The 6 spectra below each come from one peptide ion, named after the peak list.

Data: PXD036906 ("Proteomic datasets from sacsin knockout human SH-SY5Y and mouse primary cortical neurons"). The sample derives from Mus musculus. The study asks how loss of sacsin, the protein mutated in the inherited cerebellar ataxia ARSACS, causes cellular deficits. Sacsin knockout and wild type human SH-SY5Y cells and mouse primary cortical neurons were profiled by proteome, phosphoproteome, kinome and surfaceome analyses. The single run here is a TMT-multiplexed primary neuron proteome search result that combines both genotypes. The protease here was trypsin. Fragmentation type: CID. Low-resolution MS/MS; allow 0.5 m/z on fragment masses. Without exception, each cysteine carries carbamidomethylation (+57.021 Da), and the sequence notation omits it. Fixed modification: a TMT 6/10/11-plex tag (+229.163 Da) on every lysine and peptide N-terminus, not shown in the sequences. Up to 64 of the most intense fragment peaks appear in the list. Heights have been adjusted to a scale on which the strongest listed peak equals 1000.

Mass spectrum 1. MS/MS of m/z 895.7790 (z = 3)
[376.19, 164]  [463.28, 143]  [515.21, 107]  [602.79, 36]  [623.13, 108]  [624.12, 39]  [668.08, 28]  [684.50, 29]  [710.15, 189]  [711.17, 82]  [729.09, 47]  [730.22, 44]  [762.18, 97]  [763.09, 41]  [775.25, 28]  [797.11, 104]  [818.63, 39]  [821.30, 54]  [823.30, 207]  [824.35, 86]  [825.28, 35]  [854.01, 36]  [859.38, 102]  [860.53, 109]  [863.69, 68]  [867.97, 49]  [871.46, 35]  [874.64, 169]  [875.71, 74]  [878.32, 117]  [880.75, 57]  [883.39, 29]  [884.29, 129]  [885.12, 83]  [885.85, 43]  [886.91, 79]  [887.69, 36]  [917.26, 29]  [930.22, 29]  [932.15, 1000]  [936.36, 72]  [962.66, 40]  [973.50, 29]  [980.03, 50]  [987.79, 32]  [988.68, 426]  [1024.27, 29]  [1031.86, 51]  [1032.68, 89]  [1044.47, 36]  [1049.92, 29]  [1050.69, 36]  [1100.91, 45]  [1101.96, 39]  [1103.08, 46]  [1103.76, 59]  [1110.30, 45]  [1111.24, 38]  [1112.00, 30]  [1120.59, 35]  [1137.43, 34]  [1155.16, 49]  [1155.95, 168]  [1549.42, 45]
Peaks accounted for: y1 +K = 376.19; y2 +S = 463.28; y3 +C = 623.13; y4 +S = 710.15; y5 +L = 823.30; y6 +I = 936.36; y8 +SN = 1137.43; y12²⁺ = 821.30; y13²⁺ +N = 878.32; b3 +SVV = 515.21; b5 +SC = 762.18; b6 +P = 859.38; b7 +A = 930.22; b8 +N = 1044.47; b15²⁺ = 932.15; b16²⁺ +L = 988.68; b17²⁺ +S = 1031.86; b19²⁺ +CS = 1155.95; y3 M+1 = 624.12; y4 M+1 = 711.17; b5 M+1 = 763.09; y5 M+1 = 824.35
Shortlist:
* SVVSCPANCLCASNILSCSK: very high, 99%
Chemical formula: C104[13C]8H191N29[15N]2O36S4
Bonds covered: 12 of 19
Taxon: Mus musculus
Neutral mass: 2684.315 Da

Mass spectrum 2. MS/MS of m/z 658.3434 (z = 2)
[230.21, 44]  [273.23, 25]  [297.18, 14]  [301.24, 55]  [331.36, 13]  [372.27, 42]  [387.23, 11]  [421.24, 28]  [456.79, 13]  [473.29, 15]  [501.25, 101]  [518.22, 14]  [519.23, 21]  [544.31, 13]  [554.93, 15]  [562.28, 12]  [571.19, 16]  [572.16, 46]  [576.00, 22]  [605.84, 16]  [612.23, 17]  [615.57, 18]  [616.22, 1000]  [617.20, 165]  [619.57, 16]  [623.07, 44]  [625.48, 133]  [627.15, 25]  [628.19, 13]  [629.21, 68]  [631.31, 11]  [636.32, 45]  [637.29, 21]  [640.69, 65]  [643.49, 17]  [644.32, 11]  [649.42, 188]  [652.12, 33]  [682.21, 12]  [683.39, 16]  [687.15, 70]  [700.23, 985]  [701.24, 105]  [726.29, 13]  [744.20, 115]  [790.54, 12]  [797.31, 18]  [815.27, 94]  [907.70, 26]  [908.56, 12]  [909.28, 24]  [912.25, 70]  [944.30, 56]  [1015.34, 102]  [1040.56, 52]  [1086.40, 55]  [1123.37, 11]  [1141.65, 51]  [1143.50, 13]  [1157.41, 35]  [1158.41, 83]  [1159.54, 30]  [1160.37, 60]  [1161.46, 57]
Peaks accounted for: y5 = 572.16; y6 +G = 629.21; y7 +A = 700.23; y8 +D = 815.27; y9 +E = 944.30; y10 +A = 1015.34; b2 +AA = 372.27; b3 +E = 501.25; b4 +D = 616.22; b5 +A = 687.15; b6 +G = 744.20; b8 +PA = 912.25; a1 = 273.23; parent-H2O²⁺ = 649.42; b4 M+1 = 617.20; y7 M+1 = 701.24
Shortlist:
* AAEDAGPAQTR: very high, 99%
Chemical formula: C51[13C]4H91N16[15N]O20
Bonds covered: 7 of 10
Taxon: Mus musculus
Neutral mass: 1314.672 Da

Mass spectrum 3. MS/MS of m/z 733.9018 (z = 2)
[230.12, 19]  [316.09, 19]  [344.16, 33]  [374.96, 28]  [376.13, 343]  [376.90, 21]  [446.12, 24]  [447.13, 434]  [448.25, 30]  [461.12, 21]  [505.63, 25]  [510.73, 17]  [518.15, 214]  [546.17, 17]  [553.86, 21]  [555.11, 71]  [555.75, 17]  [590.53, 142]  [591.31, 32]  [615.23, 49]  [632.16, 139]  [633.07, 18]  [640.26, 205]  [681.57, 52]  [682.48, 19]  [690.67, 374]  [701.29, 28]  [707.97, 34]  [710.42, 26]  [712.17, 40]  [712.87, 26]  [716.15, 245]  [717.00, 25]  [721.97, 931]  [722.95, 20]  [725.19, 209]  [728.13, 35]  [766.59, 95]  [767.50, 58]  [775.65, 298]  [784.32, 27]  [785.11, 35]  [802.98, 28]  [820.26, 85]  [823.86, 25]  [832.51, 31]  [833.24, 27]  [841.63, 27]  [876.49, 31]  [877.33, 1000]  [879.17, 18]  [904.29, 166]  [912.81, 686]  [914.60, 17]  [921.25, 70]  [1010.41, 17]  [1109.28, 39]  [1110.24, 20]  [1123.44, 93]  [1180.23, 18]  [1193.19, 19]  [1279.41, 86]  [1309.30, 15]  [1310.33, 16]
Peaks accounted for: y9 = 1123.44; b1 +N = 344.16; y5-H2O = 710.42; parent-H2O²⁺ = 725.19
Shortlist:
* NPLQGYYQVR: high, 95%
Chemical formula: C64[13C]4H104N17[15N]O18
Bonds covered: 1 of 9
Taxon: Mus musculus
Neutral mass: 1465.789 Da

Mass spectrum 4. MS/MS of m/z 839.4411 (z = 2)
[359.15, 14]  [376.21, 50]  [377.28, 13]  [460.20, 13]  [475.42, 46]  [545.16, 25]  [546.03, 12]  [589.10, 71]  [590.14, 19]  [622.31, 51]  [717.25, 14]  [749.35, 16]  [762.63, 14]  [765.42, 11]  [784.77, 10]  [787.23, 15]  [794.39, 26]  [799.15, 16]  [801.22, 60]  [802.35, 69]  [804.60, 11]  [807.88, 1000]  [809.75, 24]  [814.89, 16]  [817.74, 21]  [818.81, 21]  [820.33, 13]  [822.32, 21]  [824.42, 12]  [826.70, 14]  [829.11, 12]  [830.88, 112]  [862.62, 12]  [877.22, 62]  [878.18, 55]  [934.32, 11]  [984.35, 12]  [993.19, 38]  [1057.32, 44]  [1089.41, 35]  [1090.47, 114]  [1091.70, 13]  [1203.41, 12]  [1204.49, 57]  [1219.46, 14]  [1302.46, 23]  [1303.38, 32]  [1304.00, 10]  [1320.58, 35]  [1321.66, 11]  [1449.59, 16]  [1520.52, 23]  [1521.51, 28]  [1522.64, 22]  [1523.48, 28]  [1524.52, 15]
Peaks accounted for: y1 +K = 376.21; y2 +V = 475.42; y5 +CLE = 877.22; y7 +PD = 1089.41; y7²⁺ = 545.16; b3 +ETE = 589.10; b5 +PD = 801.22; b7-NH3 = 1057.32; y1 M+1 = 377.28; b3 M+1 = 590.14
Shortlist:
* ETEPDCLEVK: very high, 99%
Chemical formula: C66[13C]8H122N14[15N]2O25S
Bonds covered: 4 of 9
Neutral mass: 1676.868 Da

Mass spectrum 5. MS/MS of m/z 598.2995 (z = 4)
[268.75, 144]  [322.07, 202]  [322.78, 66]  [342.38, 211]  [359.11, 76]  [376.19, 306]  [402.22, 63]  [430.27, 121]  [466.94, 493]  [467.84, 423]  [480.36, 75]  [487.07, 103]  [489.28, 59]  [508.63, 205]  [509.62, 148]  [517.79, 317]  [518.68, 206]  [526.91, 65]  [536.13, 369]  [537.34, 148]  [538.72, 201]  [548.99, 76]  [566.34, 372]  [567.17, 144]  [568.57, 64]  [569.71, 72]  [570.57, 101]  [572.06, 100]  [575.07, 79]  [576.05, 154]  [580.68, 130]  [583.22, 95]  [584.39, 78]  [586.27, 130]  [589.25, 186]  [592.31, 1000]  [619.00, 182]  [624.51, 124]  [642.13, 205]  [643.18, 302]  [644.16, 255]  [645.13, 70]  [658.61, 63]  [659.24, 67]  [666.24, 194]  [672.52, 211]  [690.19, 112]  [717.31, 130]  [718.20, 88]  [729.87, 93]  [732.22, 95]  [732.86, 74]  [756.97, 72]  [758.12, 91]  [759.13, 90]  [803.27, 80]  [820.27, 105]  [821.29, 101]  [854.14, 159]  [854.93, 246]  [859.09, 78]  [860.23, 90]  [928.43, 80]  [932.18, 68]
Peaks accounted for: y1 +K = 376.19; y2 +C = 536.13; y3²⁺ +F = 342.38; y9²⁺ = 729.87; b4 = 690.19; b5 +L = 803.27; b6²⁺ +E = 466.94; y8²⁺ or y3-NH3 = 666.24
Shortlist:
* VMTELEQQQFDEFCK: very high, 99%
Chemical formula: C99[13C]8H166N22[15N]2O33S2
Bonds covered: 6 of 14
Taxon: Mus musculus
Neutral mass: 2389.169 Da

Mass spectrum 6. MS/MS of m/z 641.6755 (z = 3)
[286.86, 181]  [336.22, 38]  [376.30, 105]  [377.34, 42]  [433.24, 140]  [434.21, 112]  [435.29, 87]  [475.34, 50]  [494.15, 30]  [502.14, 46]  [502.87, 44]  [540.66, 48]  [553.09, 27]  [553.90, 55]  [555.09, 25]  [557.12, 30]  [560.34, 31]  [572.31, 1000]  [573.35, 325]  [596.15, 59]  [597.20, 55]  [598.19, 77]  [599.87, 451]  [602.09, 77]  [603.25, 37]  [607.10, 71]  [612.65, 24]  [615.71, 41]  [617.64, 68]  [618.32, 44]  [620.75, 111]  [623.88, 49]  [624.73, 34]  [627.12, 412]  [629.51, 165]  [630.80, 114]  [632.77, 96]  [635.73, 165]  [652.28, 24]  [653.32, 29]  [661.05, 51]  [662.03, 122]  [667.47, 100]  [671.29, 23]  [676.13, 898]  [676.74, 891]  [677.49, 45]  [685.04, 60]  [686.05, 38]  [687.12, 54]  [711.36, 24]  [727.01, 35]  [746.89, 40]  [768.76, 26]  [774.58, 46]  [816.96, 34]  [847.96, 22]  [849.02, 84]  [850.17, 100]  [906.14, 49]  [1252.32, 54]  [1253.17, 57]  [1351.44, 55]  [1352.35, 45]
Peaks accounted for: y1 +K = 376.30; y2 +V = 475.34; y3 +P = 572.31; y3²⁺ = 286.86; y4 +V = 671.29; y4²⁺ = 336.22; b7²⁺ = 540.66; b9²⁺ +GD = 627.12; b10 +V = 1351.44; b10²⁺ = 676.13; b10-H2O²⁺ = 667.47; parent-H2O³⁺ = 635.73; y3 M+1 = 573.35; b10 M+1 = 1352.35
Shortlist:
* DYVDEQTGDVPVK: high, 90%
Chemical formula: C79[13C]8H137N17[15N]2O29
Bonds covered: 5 of 12
Taxon: Mus musculus
Neutral mass: 1922.005 Da